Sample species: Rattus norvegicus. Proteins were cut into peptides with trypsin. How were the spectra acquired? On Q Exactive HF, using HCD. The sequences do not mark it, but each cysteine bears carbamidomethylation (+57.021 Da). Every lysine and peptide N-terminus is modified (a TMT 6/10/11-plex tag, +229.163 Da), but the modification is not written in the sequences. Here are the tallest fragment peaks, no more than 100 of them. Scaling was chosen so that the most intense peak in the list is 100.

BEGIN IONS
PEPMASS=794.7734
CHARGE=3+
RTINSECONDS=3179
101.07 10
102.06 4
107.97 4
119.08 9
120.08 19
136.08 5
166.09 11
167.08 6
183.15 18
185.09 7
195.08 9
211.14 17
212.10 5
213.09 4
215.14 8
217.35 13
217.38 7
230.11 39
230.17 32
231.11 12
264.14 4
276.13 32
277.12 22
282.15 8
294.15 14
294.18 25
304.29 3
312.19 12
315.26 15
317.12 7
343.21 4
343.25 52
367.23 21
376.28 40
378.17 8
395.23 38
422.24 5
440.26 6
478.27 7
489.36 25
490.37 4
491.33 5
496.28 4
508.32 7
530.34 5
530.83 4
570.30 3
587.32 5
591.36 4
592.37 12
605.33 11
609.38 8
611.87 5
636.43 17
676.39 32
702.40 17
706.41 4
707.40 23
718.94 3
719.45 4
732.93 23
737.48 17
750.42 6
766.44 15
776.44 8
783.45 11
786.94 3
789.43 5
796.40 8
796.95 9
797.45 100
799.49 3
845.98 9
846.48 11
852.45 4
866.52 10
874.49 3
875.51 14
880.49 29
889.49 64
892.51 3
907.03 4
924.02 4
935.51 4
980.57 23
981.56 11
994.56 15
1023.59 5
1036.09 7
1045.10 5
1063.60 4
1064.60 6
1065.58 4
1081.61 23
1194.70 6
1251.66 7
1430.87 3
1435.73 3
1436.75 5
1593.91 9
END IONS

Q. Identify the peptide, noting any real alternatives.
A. LPFDKYELEPSPLTQF
Match probability: 0.99

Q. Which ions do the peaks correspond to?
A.
- b9^2, 797.45
- b11^2, 889.49
- b1, 343.25
- b7^2, 676.39
- y2-H2O, 276.13
- cleaved tag, 230.17
- b11-H2O^2, 880.49
- PLT-H2O internal, 294.18
- b8^2, 732.93
- y2-NH3, 277.12
- imm(F), 120.08
- b4, 702.40
- a1, 315.26
- b13^2, 994.56
- y2, 294.15
- PLT internal, 312.19
- y5, 605.33
- y1, 166.09
- imm(Q), 101.07
- b10^2, 845.98
- b9, 1593.91
- PSP internal, 282.15
- y3-NH3, 378.17
- b14-H2O^2, 1036.09
- PLTQ internal, 440.26
- imm(Y), 136.08
- b6^2, 611.87
- y5-H2O, 587.32
- b5^2, 530.34
- b14^2, 1045.10
- imm(E), 102.06
- PSP-H2O internal, 264.14
- PSPLT internal, 496.28

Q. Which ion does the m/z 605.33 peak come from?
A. mz=605.33; ion=y5; description=the last 5 residues (PLTQF), charge 1+

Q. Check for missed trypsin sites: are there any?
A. 1, C-terminal to K5.